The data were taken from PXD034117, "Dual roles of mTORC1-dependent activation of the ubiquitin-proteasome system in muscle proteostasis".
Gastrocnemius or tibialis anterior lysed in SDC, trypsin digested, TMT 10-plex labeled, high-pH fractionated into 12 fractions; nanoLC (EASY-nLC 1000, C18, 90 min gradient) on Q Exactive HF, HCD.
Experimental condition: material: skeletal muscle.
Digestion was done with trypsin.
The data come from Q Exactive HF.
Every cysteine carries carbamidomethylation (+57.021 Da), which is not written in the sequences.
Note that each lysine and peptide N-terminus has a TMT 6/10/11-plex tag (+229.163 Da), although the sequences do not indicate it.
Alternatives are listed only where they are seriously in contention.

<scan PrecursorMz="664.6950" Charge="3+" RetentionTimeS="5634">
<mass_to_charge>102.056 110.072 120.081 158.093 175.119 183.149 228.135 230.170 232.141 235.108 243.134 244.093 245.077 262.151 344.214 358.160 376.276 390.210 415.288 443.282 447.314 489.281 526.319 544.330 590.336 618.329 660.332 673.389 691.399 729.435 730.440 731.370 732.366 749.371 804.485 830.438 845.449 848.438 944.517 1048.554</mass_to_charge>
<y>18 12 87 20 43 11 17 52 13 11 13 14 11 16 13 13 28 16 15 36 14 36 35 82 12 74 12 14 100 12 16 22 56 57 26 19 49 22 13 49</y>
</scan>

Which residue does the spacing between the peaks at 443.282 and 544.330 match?
Difference 101.048, in line with threonine (T) (residue mass 101.048).

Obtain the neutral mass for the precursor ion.
Neutral mass: 1991.063 Da; formula: (m/z − 1.00728) × 3.

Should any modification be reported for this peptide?
Nope.

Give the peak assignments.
{"175.119": "y1 +R", "262.151": "y2 +S", "390.210": "y3 +Q", "489.281": "y4 +V", "732.366": "y6 +NE", "845.449": "y7 +L", "944.517": "y8 +V", "344.214": "b2 +GG", "443.282": "b3 +V", "544.330": "b4 +T", "691.399": "b5 +F", "804.485": "b6 +L", "1048.554": "b8 +ED", "158.093": "y1-NH3", "526.319": "b4-H2O", "673.389": "b5-H2O", "415.288": "a3", "228.135": "int. LN", "243.134": "int. LE", "244.093": "int. NE", "245.077": "int. ED", "358.160": "int. LED", "102.056": "imm. E", "120.081": "imm. F", "230.170": "intact tag"}

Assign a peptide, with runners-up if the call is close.
GGVTFLEDVLNEVQSR, 0.99
Another precursor seems to contribute: TASEMVLADDNFSTIVAAVEEGR, charge 4, m/z 664.34; its peaks: y2 232.141, b4 618.329, y6 660.332, y7 731.370, b5 749.371, y8 830.438, b6 848.438